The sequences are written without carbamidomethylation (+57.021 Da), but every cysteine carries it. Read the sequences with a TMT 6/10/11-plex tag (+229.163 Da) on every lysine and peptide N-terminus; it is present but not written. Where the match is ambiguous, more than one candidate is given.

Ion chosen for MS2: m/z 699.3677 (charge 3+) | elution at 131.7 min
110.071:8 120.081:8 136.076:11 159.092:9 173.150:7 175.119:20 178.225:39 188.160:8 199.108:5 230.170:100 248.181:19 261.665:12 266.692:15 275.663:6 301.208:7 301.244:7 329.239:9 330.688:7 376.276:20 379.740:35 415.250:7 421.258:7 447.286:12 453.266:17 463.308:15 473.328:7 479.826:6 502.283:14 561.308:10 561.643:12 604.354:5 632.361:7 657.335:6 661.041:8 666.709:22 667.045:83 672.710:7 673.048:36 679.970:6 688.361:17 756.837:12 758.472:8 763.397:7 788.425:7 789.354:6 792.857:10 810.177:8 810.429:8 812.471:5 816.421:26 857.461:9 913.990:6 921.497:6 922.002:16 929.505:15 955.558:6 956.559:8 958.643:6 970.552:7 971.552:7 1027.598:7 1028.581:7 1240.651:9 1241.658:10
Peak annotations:
175.119 y1 +R
266.692 y2++ +K
758.472 y4 +PE
379.740 y4++
301.208 b1 +A
415.250 b2 +N
502.283 b3 +S
688.361 b4 +W
816.421 b5 +Q
929.505 b6 +L
1028.581 b7 +V
421.258 y5-H3PO4++
970.552 y6-H3PO4
1240.651 b9-H3PO4
788.425 a5
666.709 p-H3PO4+++
159.092 imm. W
230.170 tag ion
971.552 y6-H3PO4 isotope
1241.658 b9-H3PO4 isotope
Assignment: ANSWQLVET[+79.9663]PEKR [confident]
Modifications: phosphorylation on T9; Molecular formula: C84[13C]8H149N22[15N]2O29P; Monoisotopic mass: 2095.0869 Da; Precursor error: -2.7 ppm; Bonds covered: 10 of 12; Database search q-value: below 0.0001; Source protein: Disks large-associated protein 4 (Dlgap4, B1AZP2); Position in protein: 907-919; Observed mass: 2095.081 Da; Stretches of unproven order: E8-T9, P10-E11

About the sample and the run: Species of origin: Mus musculus. Recorded for this sample: strain: mouse embryonic fibroblasts; material: cells; medium: 25 mM glucose medium; extract: Fe-NTA phosphopeptide enrichment; mixed genotypes: IRE1 knockout and IRE1 knockout with IRE1-HA re-expression. Digest: trypsin. Which instrument and fragmentation? Orbitrap Fusion Lumos and HCD.